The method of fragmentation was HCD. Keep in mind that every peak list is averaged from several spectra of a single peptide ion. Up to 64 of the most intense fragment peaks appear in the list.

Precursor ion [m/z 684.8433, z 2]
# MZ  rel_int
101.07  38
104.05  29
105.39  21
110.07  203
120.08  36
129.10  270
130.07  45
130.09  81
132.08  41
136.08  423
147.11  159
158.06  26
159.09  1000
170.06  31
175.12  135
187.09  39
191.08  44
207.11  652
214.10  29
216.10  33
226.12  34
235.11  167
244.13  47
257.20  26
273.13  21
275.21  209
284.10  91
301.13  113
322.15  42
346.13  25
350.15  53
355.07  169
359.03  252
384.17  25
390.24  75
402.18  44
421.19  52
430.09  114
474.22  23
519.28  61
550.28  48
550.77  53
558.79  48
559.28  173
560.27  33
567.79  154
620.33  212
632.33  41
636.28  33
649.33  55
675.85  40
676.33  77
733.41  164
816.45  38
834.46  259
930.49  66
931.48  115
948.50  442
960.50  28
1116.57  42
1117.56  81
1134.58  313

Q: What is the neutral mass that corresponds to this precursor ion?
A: Multiplying (m/z − 1.00728) by 2 gives a neutral mass of 1367.672 Da.

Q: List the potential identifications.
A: AYWNTLTEDKK
Confidence: 99%
Alternative assignments: none

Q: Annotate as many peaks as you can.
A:
y1-18: 129.10
y1-17: 130.09
Y immonium: 136.08
y1: 147.11
W immonium: 159.09
a2: 207.11
int NT: 216.10
b2: 235.11
int DK: 244.13
y2-18: 257.20
int WN-28: 273.13
y2: 275.21
int WN: 301.13
int YW-28: 322.15
int TED: 346.13
int YW: 350.15
int WNT-18: 384.17
y3: 390.24
int WNT: 402.18
b3: 421.19
int TEDK: 474.22
y4: 519.28
y9-18^2: 558.79
y9-17^2: 559.28
y9^2: 567.79
y5: 620.33
b5: 636.28
y10^2: 649.33
precursor-18^2: 675.85
precursor-17^2: 676.33
y6: 733.41
y7-18: 816.45
y7: 834.46
y8-18: 930.49
y8-17: 931.48
y8: 948.50
y9-18: 1116.57
y9-17: 1117.56
y9: 1134.58

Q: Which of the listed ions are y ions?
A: y1, y2, y3, y4, y5, y6, y7, y8, y9 and y10.

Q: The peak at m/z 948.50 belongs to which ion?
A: Ion: y8. m/z: 948.50. Corresponds to the last 8 residues (NTLTEDKK), charge 1+.